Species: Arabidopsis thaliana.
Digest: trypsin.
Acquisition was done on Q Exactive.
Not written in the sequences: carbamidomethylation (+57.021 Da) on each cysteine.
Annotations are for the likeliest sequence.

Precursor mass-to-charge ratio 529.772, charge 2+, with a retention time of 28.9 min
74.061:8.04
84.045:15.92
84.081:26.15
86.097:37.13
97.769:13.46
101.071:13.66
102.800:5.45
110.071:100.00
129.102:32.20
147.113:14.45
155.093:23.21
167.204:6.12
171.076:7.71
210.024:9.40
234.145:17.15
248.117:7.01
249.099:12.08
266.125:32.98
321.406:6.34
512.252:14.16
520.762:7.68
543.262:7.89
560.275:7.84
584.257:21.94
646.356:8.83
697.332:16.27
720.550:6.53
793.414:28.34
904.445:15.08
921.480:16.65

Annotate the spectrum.
Q-NH3 immonium = 84.045, K-NH3 immonium = 84.081, L/I immonium = 86.097, Q immonium = 101.071, H immonium = 110.071, y1-H2O+ = 129.102, y1+ = 147.113, y2+ = 234.145, b2-H2O+ = 248.117, b2-NH3+ = 249.099, b2+ = 266.125, b5+ = 584.257, y6+ = 646.356, y7+ = 793.414, y8-NH3+ = 904.445, y8+ = 921.480

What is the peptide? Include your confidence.
HQFGNLQSK
Posterior probability: 99%
Also possible: none found

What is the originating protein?
Late embryogenesis abundant protein (LEA) family protein (At3g62580, F4IYB7), residues 74 to 82 (shared; other genes: 3).

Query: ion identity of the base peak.
m/z 110.071 is due to H immonium, that is, the immonium ion of histidine.

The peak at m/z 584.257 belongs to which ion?
What appears at m/z 584.257 is b5+, namely the first 5 residues (HQFGN), charge 1+.

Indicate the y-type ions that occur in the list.
y1, y2, y6, y7 and y8.